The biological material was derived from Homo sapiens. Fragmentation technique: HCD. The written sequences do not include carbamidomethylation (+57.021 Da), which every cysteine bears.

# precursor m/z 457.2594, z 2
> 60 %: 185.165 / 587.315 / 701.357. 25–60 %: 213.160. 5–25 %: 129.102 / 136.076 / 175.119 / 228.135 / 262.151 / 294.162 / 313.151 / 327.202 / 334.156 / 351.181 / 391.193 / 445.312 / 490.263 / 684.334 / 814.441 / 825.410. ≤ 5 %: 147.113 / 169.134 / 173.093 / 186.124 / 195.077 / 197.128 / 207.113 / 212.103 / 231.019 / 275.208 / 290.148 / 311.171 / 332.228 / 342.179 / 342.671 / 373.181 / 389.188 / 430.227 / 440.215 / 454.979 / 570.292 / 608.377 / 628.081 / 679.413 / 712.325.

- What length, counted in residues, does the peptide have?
  Residue count: 8.

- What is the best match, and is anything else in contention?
  VINPVESR
How sure: confident

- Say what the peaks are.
  169.134  int. PV-CO
175.119  y1
185.165  a2
197.128  int. PV
212.103  int. NP
213.160  b2
228.135  int. IN
262.151  y2
294.162  y5++
311.171  int. NPV
327.202  b3
342.179  y6-H2O++
342.671  y6-NH3++
351.181  y6++
373.181  y3-H2O
391.193  y3
440.215  int. NPVE
490.263  y4
570.292  y5-NH3
587.315  y5
684.334  y6-NH3
701.357  y6
814.441  y7